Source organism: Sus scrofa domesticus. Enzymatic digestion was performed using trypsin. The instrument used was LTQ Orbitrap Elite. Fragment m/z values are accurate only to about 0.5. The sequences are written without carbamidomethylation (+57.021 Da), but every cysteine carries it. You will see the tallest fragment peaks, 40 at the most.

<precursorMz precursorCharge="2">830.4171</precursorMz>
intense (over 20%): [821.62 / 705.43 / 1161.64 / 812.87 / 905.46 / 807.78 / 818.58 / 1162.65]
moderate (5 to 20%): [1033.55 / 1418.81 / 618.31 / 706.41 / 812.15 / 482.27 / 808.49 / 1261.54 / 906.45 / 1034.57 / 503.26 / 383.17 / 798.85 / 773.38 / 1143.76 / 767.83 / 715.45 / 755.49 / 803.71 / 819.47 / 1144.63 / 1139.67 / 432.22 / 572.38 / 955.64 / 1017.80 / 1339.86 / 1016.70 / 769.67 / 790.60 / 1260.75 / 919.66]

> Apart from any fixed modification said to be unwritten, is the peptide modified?
No modification to report.

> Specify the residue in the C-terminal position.
Arginine, i.e. R.

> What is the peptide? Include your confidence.
QISAVQQSISDAEQR (prob. 0.99)

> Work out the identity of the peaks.
* 383.17 = b4-NH3
* 432.22 = y3
* 482.27 = b5-NH3
* 503.26 = y4
* 572.38 = y10-H2O(2+)
* 618.31 = y5
* 705.43 = y6
* 706.41 = y6+i
* 755.49 = b7
* 818.58 = y7
* 819.47 = y7+i
* 821.62 = parent-H2O(2+)
* 905.46 = y8
* 906.45 = y8+i
* 955.64 = b9
* 1033.55 = y9
* 1034.57 = y9+i
* 1139.67 = b11-H2O
* 1161.64 = y10
* 1162.65 = y10+i
* 1260.75 = y11
* 1339.86 = b13-H2O
* 1418.81 = y13

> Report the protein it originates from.
Keratin, type II cytoskeletal 1 (KRT1, A0A8D1UWX1), residues 424 to 438 (other genes whose proteins hold it: 1).

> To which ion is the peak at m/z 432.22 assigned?
You are looking at y3 at m/z 432.22, which corresponds to the last 3 residues (EQR), charge 1+.

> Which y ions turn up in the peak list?
y3, y4, y5, y6, y7, y8, y9, y10, y11 and y13.

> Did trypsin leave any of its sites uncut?
Count: 0.